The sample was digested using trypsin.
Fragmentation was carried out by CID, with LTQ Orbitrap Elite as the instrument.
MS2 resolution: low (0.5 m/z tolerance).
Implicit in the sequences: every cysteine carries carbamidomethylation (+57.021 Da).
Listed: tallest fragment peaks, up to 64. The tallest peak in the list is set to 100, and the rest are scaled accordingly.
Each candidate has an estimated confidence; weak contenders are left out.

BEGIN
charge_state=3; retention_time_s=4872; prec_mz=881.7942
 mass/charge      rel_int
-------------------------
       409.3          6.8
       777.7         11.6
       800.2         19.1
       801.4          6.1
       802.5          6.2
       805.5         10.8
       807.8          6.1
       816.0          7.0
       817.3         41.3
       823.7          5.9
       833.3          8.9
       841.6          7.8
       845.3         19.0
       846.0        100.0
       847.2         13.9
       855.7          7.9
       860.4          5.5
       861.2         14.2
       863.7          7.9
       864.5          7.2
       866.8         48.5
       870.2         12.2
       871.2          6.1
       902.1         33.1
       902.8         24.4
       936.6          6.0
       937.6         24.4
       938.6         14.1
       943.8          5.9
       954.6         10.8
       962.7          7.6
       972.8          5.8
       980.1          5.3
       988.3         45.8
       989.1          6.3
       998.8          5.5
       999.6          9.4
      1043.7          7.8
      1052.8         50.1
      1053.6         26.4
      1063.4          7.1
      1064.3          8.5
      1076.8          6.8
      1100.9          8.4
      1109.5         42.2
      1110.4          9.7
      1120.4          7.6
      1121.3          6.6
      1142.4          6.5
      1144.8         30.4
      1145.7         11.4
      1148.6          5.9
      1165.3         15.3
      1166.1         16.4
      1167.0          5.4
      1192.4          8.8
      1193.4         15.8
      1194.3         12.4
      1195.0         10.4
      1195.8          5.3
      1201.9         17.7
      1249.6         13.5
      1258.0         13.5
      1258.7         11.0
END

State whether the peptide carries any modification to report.
None.

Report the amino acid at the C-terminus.
Lysine (K)

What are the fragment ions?
y14^2+ (817.3) | y15^2+ +G (845.3) | y16^2+ +L (902.1) | y17^2+ +A (937.6) | y18^2+ +T (988.3) | y19^2+ +E (1052.8) | y20^2+ +L (1109.5) | y21^2+ +A (1144.8) | y23^2+ +LL (1258.0) | b8 (841.6) | b9 +L (954.6) | b21^2+ (1142.4) | b4-H2O (409.3) | b9-H2O (936.6)

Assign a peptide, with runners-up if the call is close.
ELLALETALGGQCVERQDVAEITK - confident, 99%

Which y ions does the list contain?
y14, y15, y16, y17, y18, y19, y20, y21 and y23.

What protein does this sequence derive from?
Telethonin (Tcap, O70548), residues 115 to 138; it is shared, with other genes numbering 1.

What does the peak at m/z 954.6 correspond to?
That's b9 at m/z 954.6, in other words the first 9 residues (ELLALETAL), charge 1+.